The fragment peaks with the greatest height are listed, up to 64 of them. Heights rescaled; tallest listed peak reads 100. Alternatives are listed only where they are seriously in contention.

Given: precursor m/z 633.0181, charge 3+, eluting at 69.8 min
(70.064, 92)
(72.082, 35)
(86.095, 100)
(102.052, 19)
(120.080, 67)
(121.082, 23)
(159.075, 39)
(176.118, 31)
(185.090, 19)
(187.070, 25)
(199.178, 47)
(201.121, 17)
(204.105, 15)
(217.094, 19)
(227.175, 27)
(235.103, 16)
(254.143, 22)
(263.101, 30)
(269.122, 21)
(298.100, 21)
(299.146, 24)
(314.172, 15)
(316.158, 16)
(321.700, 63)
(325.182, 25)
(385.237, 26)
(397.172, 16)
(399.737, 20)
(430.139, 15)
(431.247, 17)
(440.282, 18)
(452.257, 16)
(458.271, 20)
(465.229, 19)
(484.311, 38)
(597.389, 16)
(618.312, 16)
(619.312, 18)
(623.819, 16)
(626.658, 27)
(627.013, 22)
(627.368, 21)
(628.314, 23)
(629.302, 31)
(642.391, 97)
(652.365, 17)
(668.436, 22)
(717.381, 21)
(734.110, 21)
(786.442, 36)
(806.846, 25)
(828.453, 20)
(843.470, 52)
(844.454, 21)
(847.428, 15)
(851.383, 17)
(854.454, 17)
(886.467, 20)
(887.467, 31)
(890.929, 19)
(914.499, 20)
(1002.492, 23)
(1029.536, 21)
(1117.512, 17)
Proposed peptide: LISAVIAEADAGGSPSLVAR
Reliability: 0.99
Not ruled out: none in contention
Formula: C82H141N23O28; Calculated mass: 1896.0316 Da; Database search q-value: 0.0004; Order not shown by the fragments: S3-A4, E8-A9, G13-S14, P15-R20
Fragment ions:
642.391  y6
321.700  y6++
786.442  y8
843.470  y9
914.499  y10
1029.536  y11
227.175  b2
385.237  b4
484.311  b5
597.389  b6
668.436  b7
199.178  a2
627.013  prec-H2O+++
159.075  internal-SA
185.090  internal-SP
187.070  internal-AD
201.121  internal-IS
314.172  internal-IAE
70.064  imm(P)
72.082  imm(V)
86.095  imm(L/I)

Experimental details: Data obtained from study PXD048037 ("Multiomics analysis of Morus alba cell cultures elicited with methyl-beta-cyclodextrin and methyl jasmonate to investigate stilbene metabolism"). Sample species: Morus alba. Experimental condition: material: suspension culture cells; extract: total protein, phenol extraction, tryptic digest; time: 24 h. Enzyme: trypsin. Fragmentation: CID; instrument: 6550 iFunnel Q-TOF LC/MS.